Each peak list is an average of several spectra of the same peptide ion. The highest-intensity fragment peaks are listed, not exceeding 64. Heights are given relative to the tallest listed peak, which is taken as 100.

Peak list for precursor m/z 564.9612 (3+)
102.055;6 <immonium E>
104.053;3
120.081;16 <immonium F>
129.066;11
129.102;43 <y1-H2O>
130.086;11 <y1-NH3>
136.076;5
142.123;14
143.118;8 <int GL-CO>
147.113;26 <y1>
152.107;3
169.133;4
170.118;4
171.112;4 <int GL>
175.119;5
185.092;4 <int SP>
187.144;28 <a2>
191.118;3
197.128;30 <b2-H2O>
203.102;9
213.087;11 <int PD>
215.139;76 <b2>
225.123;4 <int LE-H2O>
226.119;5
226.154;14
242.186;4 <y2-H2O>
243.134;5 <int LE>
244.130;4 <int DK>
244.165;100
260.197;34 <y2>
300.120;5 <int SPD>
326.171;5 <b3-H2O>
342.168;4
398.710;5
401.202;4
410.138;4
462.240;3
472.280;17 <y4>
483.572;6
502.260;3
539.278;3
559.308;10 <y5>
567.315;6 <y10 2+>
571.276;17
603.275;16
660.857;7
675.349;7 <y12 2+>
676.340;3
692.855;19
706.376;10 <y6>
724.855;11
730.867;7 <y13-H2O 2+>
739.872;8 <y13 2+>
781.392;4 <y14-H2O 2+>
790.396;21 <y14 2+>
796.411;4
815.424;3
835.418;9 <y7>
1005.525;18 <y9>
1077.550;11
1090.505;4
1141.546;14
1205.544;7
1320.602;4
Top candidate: ITETDKGLEFSPDLK - 99%
Mods: none
Chemical formula: C75H121N17O27
Matched intensity: 57%
Cleavages seen: 11 of 14
Source protein: Superoxide dismutase [Cu-Zn] (sodC, P0AGD1)
Location: 43-57
Stretches of unproven order: T4-D5, G7-L8, P12-D13

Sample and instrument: Species of origin: Escherichia coli. Fragmented using HCD.